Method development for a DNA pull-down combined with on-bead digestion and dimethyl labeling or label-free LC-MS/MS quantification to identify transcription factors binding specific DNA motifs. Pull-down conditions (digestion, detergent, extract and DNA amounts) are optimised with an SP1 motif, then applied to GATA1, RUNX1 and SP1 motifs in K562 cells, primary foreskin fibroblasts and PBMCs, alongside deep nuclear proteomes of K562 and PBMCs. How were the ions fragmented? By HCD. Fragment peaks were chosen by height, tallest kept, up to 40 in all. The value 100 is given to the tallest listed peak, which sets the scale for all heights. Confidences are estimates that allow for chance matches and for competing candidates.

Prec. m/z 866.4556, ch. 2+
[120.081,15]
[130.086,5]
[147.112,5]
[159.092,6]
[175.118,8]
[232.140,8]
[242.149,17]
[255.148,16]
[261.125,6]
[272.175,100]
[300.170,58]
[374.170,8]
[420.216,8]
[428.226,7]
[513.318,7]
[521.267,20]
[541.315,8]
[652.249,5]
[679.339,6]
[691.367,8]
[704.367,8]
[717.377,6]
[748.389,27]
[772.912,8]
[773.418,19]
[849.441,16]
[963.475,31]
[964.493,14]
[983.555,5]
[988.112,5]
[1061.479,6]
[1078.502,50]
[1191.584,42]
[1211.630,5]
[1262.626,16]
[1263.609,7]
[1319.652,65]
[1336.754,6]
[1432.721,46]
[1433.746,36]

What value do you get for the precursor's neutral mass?
Computed: 1730.897 Da. Method: (m/z − 1.00728) × 2.

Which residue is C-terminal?
Residue: arginine (R).

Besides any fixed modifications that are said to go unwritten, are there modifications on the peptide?
No, none.

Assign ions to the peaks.
272.175 = a2; 1319.652 = y14; 300.170 = b2; 1078.502 = y11; 1432.721 = y15; 1191.584 = y12; 963.475 = y10; 748.389 = y8; 521.267 = y5; 773.418 = y16++; 242.149 = LGA internal; 849.441 = y9; 1262.626 = y13; 541.315 = b5; 420.216 = y4; 175.118 = y1; 232.140 = y2; 691.367 = y7; 513.318 = a5; 159.092 = imm W; 1061.479 = y11-NH3; 1211.630 = b12

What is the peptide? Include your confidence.
WILGALDNTGGLTSTGR
Match probability: 99%

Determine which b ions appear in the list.
b2, b5 and b12.

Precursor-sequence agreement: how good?
The mass error is +0.9 ppm, as the calculated m/z is 866.4549.